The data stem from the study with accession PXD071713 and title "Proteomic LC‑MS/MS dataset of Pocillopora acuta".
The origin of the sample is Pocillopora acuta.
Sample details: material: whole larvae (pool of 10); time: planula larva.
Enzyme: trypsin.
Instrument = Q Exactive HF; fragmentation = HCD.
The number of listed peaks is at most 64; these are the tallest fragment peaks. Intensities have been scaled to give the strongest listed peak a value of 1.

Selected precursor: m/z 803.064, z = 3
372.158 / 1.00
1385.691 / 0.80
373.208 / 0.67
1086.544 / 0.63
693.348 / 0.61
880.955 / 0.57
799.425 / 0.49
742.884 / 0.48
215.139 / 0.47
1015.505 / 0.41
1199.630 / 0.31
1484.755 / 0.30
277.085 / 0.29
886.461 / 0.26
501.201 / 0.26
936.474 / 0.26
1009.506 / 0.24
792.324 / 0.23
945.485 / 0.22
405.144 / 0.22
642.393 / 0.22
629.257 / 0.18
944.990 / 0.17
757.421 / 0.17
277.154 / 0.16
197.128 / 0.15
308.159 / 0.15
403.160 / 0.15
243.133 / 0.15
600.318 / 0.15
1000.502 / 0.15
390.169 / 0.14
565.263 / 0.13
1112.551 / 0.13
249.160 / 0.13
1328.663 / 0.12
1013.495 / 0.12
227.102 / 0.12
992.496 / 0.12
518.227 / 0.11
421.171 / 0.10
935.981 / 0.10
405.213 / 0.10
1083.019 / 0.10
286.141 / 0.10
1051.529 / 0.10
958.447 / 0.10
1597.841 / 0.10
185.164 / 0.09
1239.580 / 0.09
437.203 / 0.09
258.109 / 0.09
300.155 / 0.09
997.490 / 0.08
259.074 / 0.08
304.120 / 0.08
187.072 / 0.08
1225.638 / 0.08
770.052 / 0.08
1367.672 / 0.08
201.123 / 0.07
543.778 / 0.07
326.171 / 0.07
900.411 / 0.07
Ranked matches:
  ELM[+15.9949]EQYLVGELAEEDRIPEK (99%)
PTMs: oxidation on M3 | Molecular formula: C104H167N25O38S | Matched intensity: 88% | Bond coverage: 15 of 19 | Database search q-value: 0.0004
Labelled peaks:
372.16: b3-H2O
1385.69: y12
373.21: y3
1086.54: y9
693.35: y12²⁺
880.96: y15²⁺
799.43: y14²⁺
742.88: y13²⁺
215.14: a2
1015.51: y8
1199.63: y10
1484.76: y13
277.09: internal M[+15.9949]E
886.46: y7
501.20: b4-H2O
936.47: y16-NH3²⁺
1009.51: y17²⁺
792.32: b6-H2O
945.49: y16²⁺ iso1
405.14: internal M[+15.9949]EQ
642.39: y5
629.26: b5-H2O
944.99: y16²⁺
757.42: y6
277.15: internal YL
403.16: internal EQY-H2O
243.13: b2
600.32: y10²⁺
1000.50: y17-H2O²⁺
390.17: b3
249.16: internal YL-CO
1328.66: y11
227.10: internal PE
518.23: internal LM[+15.9949]EQ
421.17: internal EQY
935.98: y16-H2O²⁺
405.21: internal QYL
1083.02: y18²⁺
286.14: internal VGE
1597.84: y14
258.11: internal EQ
300.16: internal GEL
997.49: y8-H2O
259.07: internal M[+15.9949]E-H2O
187.07: internal GE
1367.67: y12-H2O
543.78: y9²⁺
326.17: b3-CH4SO